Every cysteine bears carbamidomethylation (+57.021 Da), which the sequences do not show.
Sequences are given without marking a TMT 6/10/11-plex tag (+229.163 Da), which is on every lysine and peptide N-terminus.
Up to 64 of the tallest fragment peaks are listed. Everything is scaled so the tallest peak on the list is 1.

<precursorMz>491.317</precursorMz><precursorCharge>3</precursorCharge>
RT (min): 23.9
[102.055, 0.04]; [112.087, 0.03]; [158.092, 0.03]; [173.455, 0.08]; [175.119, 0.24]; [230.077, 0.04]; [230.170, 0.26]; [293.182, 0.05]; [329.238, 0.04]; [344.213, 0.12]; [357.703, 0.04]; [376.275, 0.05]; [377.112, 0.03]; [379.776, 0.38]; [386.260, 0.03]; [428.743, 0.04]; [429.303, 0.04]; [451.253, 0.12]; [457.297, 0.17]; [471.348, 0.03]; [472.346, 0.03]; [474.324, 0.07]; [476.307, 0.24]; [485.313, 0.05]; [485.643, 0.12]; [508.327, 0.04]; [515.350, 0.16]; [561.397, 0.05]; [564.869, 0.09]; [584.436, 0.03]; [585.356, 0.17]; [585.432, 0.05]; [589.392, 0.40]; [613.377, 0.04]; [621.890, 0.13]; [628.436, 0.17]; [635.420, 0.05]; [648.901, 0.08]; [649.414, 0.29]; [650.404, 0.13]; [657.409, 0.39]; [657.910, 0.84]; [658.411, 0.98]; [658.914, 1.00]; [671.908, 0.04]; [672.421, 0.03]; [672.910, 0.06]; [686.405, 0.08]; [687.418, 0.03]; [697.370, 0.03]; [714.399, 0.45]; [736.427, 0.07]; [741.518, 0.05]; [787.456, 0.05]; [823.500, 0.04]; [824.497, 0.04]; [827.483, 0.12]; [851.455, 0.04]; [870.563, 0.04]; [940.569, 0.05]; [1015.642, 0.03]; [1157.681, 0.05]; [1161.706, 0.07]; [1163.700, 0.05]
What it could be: {"NIQELLKR": "99%"}
Chemical formula: C60[13C]8H120N16[15N]2O17
Bonds covered: 7 of 7
Measured neutral mass: 1470.929 Da
Order taken from the database: none
Annotated peaks: 175.119 (y_1 +R); 379.776 (y_4++ +LLK); 1015.642 (y_6 +QE); 508.327 (y_6++); 564.869 (y_7++ +I); 344.213 (b_1 +N); 457.297 (b_2 +I); 585.356 (b_3 +Q); 714.399 (b_4 +E); 827.483 (b_5 +L); 940.569 (b_6 +L); 649.414 (b_7++ +K); 158.092 (y_1-NH3); 515.350 (y_2-NH3); 628.436 (y_3-NH3); 741.518 (y_4-NH3); 870.563 (y_5-NH3); 697.370 (b_4-NH3); 429.303 (a_2); 686.405 (a_4); 485.313 (p-H2O+++); 485.643 (p-NH3+++); 584.436 (LLK internal); 102.055 (imm(E)); 112.087 (imm(R-NH3)); 230.170 (intact tag)

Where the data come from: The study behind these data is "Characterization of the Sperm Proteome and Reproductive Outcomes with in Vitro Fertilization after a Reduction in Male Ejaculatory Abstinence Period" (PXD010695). Species sampled: Homo sapiens. The sample: material: sperm from semen; clinical group: normal. Protease used: trypsin. Instrument: Orbitrap Fusion; fragmentation: HCD.